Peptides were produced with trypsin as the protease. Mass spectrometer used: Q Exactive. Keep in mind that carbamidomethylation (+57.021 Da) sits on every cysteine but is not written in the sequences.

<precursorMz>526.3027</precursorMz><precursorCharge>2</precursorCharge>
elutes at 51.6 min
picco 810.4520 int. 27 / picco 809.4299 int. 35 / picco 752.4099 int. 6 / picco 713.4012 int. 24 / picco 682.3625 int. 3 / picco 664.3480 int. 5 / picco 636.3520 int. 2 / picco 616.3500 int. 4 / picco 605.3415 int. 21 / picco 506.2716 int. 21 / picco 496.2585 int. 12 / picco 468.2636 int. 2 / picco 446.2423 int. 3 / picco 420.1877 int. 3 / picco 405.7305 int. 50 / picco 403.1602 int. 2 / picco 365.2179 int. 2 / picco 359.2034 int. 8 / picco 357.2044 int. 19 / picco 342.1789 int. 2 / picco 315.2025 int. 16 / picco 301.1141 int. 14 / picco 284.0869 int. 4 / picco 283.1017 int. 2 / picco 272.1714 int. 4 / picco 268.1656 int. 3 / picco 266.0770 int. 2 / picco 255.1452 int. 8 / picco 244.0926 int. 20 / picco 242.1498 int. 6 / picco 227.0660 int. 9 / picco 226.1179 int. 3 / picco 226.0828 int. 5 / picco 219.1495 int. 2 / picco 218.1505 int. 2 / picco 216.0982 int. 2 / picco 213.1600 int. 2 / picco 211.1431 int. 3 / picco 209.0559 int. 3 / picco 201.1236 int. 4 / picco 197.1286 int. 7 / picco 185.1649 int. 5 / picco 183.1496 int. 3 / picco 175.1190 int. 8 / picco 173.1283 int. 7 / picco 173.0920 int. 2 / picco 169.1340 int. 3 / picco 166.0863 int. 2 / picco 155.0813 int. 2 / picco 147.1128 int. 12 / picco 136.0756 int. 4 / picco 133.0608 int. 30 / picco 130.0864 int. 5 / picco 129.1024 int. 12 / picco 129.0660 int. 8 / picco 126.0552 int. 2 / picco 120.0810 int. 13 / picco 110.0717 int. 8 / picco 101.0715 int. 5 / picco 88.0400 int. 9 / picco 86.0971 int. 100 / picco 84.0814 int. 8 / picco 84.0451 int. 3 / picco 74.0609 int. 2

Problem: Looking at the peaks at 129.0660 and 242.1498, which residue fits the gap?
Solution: The two peaks differ by 113.0838; this matches leucine or isoleucine (L/I), residue mass 113.0841.

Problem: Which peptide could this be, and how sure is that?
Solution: GALPPGLMPAK, 0.99

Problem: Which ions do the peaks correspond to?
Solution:
84.08 immonium K-NH3
86.10 immonium L/I
101.07 a2
129.07 b2
129.10 y1-H2O
130.09 y1-NH3
147.11 y1
155.08 int. PG
183.15 int. LP-CO
201.12 y2-NH3
211.14 int. LP
218.15 y2
242.15 b3
268.17 int. PGL
315.20 y3
357.20 y7²⁺
365.22 int. LPPG
405.73 y8²⁺
446.24 y4
496.26 int. PPGLM
616.35 y6
713.40 y7
810.45 y8
Likely also present: DQGFVFSPR (2+), giving y1 175.12, b2 244.09, y2 272.17, b3 301.11, y3 359.20, y4 506.27, y5 605.34, y6 752.41, y7 809.43